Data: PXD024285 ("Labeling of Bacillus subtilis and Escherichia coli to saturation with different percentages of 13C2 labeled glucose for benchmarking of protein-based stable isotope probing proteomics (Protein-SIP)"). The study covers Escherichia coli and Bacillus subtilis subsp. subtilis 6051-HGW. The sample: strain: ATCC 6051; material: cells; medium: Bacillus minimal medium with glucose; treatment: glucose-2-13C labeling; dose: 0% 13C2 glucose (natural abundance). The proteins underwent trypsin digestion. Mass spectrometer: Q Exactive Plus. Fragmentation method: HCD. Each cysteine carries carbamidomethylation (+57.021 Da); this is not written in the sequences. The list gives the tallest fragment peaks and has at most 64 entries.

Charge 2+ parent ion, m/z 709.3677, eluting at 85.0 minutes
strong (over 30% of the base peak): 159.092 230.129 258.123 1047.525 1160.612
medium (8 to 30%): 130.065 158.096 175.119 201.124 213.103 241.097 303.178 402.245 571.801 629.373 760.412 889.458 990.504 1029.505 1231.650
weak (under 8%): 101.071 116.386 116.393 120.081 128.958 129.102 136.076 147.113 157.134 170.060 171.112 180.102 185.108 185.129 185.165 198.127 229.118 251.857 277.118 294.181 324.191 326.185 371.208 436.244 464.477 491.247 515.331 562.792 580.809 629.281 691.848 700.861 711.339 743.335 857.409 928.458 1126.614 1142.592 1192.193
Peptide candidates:
1. WAIGTEMNLVQR (prob. 99%)
Formula: C62H100N18O18S
Calculated mass: 1416.7184 Da
Matched intensity: 72%
Organism: Bacillus subtilis
Neutral mass: 1416.721 Da
Residues the ladder does not order: none
Peak labels: Q immonium = 101.07 | int. AI-CO = 157.13 | W immonium = 159.09 | int. IG = 171.11 | y1 = 175.12 | int. AI = 185.13 | a2 = 230.13 | b2 = 258.12 | y2 = 303.18 | b3 = 371.21 | y3 = 402.25 | y4 = 515.33 | y10-H2O++ = 571.80 | y10++ = 580.81 | y5 = 629.37 | y6 = 760.41 | y7 = 889.46 | y8 = 990.50 | y9 = 1047.53 | y10-H2O = 1142.59 | y10 = 1160.61 | y11 = 1231.65